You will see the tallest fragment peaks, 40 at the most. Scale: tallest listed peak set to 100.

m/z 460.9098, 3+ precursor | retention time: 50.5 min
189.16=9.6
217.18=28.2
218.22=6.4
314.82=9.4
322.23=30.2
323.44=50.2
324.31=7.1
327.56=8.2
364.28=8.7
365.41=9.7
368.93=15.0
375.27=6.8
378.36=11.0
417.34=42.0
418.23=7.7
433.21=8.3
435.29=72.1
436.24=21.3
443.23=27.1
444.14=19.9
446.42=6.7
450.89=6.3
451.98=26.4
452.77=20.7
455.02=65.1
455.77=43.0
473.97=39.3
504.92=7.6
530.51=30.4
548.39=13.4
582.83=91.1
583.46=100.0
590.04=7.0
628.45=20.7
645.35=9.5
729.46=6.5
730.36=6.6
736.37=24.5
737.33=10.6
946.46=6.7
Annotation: 322.23 is y2 | 435.29 is y3 | 548.39 is y4 | 645.35 is y5 | 323.44 is y5++ | 582.83 is y9++ | 217.18 is b2 | 364.28 is b3 | 736.37 is b6 | 368.93 is b6++ | 946.46 is b8 | 473.97 is b8++ | 530.51 is b9++ | 628.45 is y5-NH3 | 189.16 is a2 | 417.34 is b7++ or y3-H2O | 455.02 is p-H2O+++ | 436.24 is y3 isotope | 737.33 is b6 isotope
Peptide call: SEFKDEPLLFR
Est. probability: 0.99
PTMs: none; Precursor mass error: -0.7 ppm; Bonds covered: 6 of 10; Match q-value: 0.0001; Neutral mass: 1379.708 Da; Stretches of unproven order: S1-E2, K4-E6, F10-R11

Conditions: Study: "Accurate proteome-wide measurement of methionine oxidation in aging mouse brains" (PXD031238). The sample material stems from Mus musculus. Sample details: strain: C57BL/6; material: brain cortex. Proteolysis: trypsin. Fragmentation was carried out by CID, with Orbitrap Fusion Lumos as the instrument. The fragment scans are low resolution (about ±0.5 m/z).